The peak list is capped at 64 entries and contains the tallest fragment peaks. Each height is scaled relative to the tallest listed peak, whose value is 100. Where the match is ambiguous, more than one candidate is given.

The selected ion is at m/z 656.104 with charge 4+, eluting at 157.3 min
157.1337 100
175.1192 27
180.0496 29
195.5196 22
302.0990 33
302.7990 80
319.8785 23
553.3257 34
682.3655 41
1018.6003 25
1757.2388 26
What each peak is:
175.1192: y1 +R
553.3257: y5
682.3655: y6 +E
157.1337: a2
302.0990: internal DDA
What it could be:
1. AIDDAVAGKPFDPTLLTTLEGLAHR, possible
Neutral mass: 2620.387 Da

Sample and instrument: Organisms in this study: Candida albicans and Proteus mirabilis HI4320. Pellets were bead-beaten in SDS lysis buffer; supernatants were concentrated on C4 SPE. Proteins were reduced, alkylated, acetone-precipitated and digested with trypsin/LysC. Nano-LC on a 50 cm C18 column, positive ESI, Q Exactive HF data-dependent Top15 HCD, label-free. Experimental condition: strain: HI4320; medium: KBM cell culture medium; treatment: none (unconditioned medium); time: 5 h. enzyme=trypsin. Acquisition was done on Q Exactive HF.